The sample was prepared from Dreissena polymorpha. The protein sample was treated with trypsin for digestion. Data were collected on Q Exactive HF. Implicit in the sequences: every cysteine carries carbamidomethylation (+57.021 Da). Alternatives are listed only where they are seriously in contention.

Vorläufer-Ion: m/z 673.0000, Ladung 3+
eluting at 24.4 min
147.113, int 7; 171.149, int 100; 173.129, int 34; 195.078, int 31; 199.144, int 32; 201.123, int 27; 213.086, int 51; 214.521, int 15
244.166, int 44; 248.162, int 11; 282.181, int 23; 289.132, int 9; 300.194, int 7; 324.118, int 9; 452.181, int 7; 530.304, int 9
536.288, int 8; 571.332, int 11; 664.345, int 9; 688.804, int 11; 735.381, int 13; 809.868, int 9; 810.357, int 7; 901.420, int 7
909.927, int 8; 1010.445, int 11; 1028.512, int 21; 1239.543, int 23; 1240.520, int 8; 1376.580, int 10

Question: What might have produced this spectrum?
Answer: VVTVIEHTQCDAQCKTK
Confidence: almost certain
Alternative assignments: nothing close

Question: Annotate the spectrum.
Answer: 171.149 = a2+, 173.129 = VT-CO internal, 199.144 = b2+, 201.123 = VT internal, 1239.543 = y10+, 282.181 = b3-H2O+, 735.381 = y6+, 1010.445 = y8+, 688.804 = y11++, 248.162 = y2+, 809.868 = y13++, 289.132 = CK internal, 664.345 = y5+, 536.288 = y4+, 909.927 = y15++, 901.420 = y15-NH3++, 300.194 = b3+, 147.113 = y1+

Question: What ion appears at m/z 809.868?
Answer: Ion: y13++. m/z: 809.868. Corresponds to the last 13 residues (IEHTQCDAQCKTK), charge 2+.